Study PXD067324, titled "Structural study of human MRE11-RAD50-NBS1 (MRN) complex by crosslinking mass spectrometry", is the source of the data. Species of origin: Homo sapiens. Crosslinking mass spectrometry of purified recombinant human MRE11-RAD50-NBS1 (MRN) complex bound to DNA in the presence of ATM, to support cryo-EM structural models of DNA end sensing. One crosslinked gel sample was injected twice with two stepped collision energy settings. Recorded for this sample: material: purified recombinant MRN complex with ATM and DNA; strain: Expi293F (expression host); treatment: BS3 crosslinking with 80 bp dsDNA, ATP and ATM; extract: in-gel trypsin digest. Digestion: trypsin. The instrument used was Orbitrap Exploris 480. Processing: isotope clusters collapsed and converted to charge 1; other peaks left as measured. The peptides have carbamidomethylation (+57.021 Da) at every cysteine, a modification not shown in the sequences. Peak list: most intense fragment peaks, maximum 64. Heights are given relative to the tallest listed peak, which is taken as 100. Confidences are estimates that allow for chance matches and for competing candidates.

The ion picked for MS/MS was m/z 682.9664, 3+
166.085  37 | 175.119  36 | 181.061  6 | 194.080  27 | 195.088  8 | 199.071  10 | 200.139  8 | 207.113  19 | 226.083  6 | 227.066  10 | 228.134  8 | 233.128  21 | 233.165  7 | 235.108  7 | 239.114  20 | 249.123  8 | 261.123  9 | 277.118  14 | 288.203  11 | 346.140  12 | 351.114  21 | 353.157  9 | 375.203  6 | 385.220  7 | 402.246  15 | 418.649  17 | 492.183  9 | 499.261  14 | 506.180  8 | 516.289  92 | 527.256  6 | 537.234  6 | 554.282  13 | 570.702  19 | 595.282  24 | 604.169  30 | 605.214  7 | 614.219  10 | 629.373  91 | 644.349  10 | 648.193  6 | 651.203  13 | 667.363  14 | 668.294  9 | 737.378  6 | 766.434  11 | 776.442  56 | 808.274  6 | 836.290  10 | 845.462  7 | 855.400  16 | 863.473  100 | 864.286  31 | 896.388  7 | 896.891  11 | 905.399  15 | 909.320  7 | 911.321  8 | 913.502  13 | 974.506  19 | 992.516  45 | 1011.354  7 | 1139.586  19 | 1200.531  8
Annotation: {"175.119": "y1", "288.203": "y2", "402.246": "y3", "516.289": "y4", "629.373": "y5", "776.442": "y6", "863.473": "y7", "992.516": "y8", "1139.586": "y9", "239.114": "b2", "353.157": "b3", "648.193": "b5", "385.220": "y3-NH3", "499.261": "y4-NH3", "845.462": "y7-H2O", "974.506": "y8-H2O", "896.388": "y14-NH3 2+", "200.139": "NL-CO internal", "207.113": "SF-CO internal", "228.134": "NL internal", "233.128": "PY-CO internal", "235.108": "SF internal", "249.123": "FE-CO internal", "261.123": "PY internal", "277.118": "FE internal", "375.203": "FIN internal", "537.234": "PYFE internal", "896.891": "y14-NH3 2+ M+1"}
Suggested sequence: THNLEPYFESFINNLR and an iron(III) ion in place of three protons (+52.911 Da), position not fixed by the fragments (confidence 90%)
Protein's organism: Homo sapiens